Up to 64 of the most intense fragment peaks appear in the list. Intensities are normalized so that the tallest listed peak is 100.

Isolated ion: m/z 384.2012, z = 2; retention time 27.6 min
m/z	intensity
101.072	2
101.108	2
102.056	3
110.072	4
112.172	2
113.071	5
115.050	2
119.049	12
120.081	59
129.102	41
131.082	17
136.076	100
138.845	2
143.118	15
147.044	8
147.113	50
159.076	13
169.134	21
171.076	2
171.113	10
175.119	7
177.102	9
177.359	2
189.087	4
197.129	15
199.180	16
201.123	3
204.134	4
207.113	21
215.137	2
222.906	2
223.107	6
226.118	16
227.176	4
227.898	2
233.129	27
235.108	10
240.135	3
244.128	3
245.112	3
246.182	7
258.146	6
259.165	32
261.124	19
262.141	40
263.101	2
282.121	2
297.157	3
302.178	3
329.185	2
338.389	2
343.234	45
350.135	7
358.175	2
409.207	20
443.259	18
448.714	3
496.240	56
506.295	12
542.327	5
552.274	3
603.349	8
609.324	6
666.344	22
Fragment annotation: 147.113 -> y(1)+, 262.141 -> y(2)+, 409.207 -> y(3)+, 496.240 -> y(4)+, 609.324 -> y(5)+, 666.344 -> y(6)+, 159.076 -> b(2)+, 129.102 -> y(1)-H2O+, 244.128 -> y(2)-H2O+, 245.112 -> y(2)-NH3+, 131.082 -> a(2)+, 240.135 -> internal GIS-H2O, 258.146 -> internal GIS, 350.135 -> internal SFD, 101.108 -> K immonium, 120.081 -> F immonium
Putative peptide: TGISFDK (confidence 99%)
Mods: none
Theoretical neutral mass: 766.3861 Da
Precursor error: +2.2 ppm
Bonds covered: 6 of 6
Residues whose order the peaks leave open: none

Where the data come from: The sample: organism: Treponema pedis; material: cell pellet. Digested with trypsin. Data were collected on Q Exactive.